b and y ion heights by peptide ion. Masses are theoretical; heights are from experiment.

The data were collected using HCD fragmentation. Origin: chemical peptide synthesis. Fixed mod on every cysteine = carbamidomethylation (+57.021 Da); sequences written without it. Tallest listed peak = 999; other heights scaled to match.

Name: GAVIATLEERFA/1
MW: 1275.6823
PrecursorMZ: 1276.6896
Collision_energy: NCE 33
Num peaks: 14
228.134 559 b3
341.218 340 b4
393.224 869 y3
412.255 160 b5
513.303 380 b6
522.267 999 y4
626.387 140 b7
651.310 130 y5
755.430 100 b8
764.394 130 y6
936.479 130 y8
1040.573 589 b10
1049.563 100 y9
1187.642 260 b11

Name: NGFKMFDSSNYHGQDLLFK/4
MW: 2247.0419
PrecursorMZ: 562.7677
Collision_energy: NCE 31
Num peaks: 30
147.113 410 y1
172.072 130 b2
294.181 719 y2
319.140 130 b3
407.265 230 y3
441.223 20 y11 3+
447.235 30 b4
470.233 20 y12 3+
479.261 350 y8 2+
520.349 270 y4
560.793 250 y9 2+
578.276 160 b5
617.814 549 y10 2+
635.376 110 y5
643.977 220 y16 3+
661.330 809 y11 2+
693.000 90 y17 3+
704.846 999 y12 2+
712.007 190 y18 3+
725.344 60 b6
762.360 729 y13 2+
820.456 679 y7
835.894 440 y14 2+
840.371 30 b7
864.857 30 b15 2+
901.414 370 y15 2+
921.399 30 b16 2+
957.515 350 y8
965.462 30 y16 2+
1120.579 70 y9

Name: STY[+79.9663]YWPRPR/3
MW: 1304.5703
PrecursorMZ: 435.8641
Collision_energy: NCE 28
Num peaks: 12
175.119 140 y1
189.087 110 b2
263.166 360 y4 2+
272.172 170 y2
356.206 759 y5 2+
428.273 30 y3
432.117 30 b3
437.738 719 y6 2+
525.326 400 y4
559.253 999 y7 2+
609.776 430 y8 2+
711.405 40 y5